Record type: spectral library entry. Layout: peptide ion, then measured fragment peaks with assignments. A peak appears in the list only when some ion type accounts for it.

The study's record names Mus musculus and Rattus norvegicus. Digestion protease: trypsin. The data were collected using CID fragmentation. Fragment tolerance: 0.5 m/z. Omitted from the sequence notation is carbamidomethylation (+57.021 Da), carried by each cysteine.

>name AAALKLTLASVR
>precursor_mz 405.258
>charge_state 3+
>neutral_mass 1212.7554
# peak_mz | Int. | assignment
143.01 | 6 | b(2)
216.63 | 2 | y(4)++
327.22 | 2 | b(4)
361.23 | 11 | y(3)
432.28 | 15 | y(4)
444.32 | 5 | y(8)++
491.86 | 2 | y(9)-H2O++
500.85 | 12 | y(9)++
527.37 | 12 | y(5)-H2O or y(10)-H2O++
536.36 | 100 | y(10)++
545.37 | 3 | y(5)
571.88 | 8 | y(11)++
669.42 | 3 | b(7)
782.53 | 2 | b(8)
END
Est. probability: 99%

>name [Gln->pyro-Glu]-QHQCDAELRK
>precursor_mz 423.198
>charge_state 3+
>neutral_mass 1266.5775
# peak_mz | Int. | assignment
221.09 | 20 | a(2)
249.12 | 36 | b(2)
308.76 | 100 | y(5)++
326.76 | 9 | b(5)++
377.26 | 24 | b(3)
399.29 | 10 | y(3)-NH3
446.29 | 38 | y(7)++
510.24 | 22 | y(8)++
537.25 | 10 | b(4)
545.31 | 48 | y(4)
561.26 | 28 | b(9)++
616.54 | 12 | y(5)
652.26 | 63 | b(5)
723.38 | 11 | b(6)
END
Est. probability: 99%

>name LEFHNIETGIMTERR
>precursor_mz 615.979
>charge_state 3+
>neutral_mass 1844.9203
# peak_mz | Int. | assignment
215.17 | 4 | a(2)
243.13 | 6 | b(2)
331.24 | 5 | y(2)
390.11 | 3 | b(3)
482.42 | 17 | y(8)++
486.42 | 36 | y(12)+++
527.32 | 2 | b(4)
535.40 | 75 | y(13)+++
544.32 | 4 | y(4)-NH3
546.94 | 11 | y(9)++
572.49 | 28 | y(14)-H2O+++
641.40 | 4 | b(5)
651.71 | 9 | y(11)-H2O++ or y(11)-NH3++
660.52 | 100 | y(11)++
675.40 | 4 | y(5)-NH3
729.06 | 64 | y(12)++
802.62 | 88 | y(13)++
866.93 | 8 | y(14)++
883.51 | 4 | b(7)
1515.77 | 2 | b(13)
END
Est. probability: 99%

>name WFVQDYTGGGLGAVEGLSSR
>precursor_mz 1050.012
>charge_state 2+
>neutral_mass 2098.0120
# peak_mz | Int. | assignment
349.10 | 14 | y(3)
433.20 | 8 | b(3)
462.19 | 5 | y(4)
519.22 | 43 | y(5)
520.21 | 11 | y(5) isotope
561.28 | 5 | b(4)
630.31 | 6 | y(6)-H2O
631.21 | 8 | y(6)-NH3 or y(14)++
648.26 | 48 | y(6)
649.26 | 16 | y(6) isotope
658.25 | 7 | b(5)-H2O
659.28 | 12 | b(5)-NH3
676.32 | 8 | b(5)
747.34 | 42 | y(7)
748.30 | 15 | y(7) isotope
818.39 | 31 | y(8)
819.37 | 14 | y(8) isotope
839.31 | 9 | b(6)
875.41 | 100 | y(9)
876.41 | 37 | y(9) isotope
883.70 | 8 | y(18)++
922.38 | 8 | b(7)-H2O
923.39 | 9 | b(7)-NH3
988.49 | 25 | y(10)
989.59 | 10 | y(10) isotope
997.40 | 8 | b(8)
1102.58 | 34 | y(12)
1103.57 | 29 | y(12) isotope
1159.58 | 99 | y(13)
1160.55 | 75 | y(13) isotope
1206.50 | 10 | b(11)-H2O
1224.51 | 13 | b(11)
1225.56 | 11 | b(11) isotope
1242.72 | 6 | y(14)-H2O
1260.64 | 70 | y(14)
1281.53 | 6 | b(12)
1334.70 | 6 | b(13)-H2O
1335.63 | 6 | b(13)-NH3
1352.58 | 7 | b(13)
1423.80 | 37 | y(15)
1433.77 | 5 | b(14)-H2O
1434.67 | 9 | b(14)-NH3
1451.73 | 8 | b(14)
1452.72 | 7 | b(14) isotope
1538.69 | 30 | y(16)
1666.86 | 15 | y(17)
1733.77 | 5 | b(17)-NH3
1750.85 | 6 | b(17)
1765.82 | 6 | y(18)
END
Est. probability: 99%

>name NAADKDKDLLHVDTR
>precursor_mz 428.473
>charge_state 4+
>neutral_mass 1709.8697
# peak_mz | Int. | assignment
186.07 | 3 | b(2)
276.11 | 21 | y(2)
391.13 | 4 | y(3)
447.27 | 10 | y(11)+++
479.48 | 10 | b(13)+++
484.77 | 6 | y(8)++
490.27 | 6 | y(4)
503.34 | 9 | y(13)-H2O+++
509.36 | 100 | y(13)+++
533.03 | 53 | y(14)+++
548.87 | 4 | y(9)++
627.29 | 4 | y(5)
END
Est. probability: 99%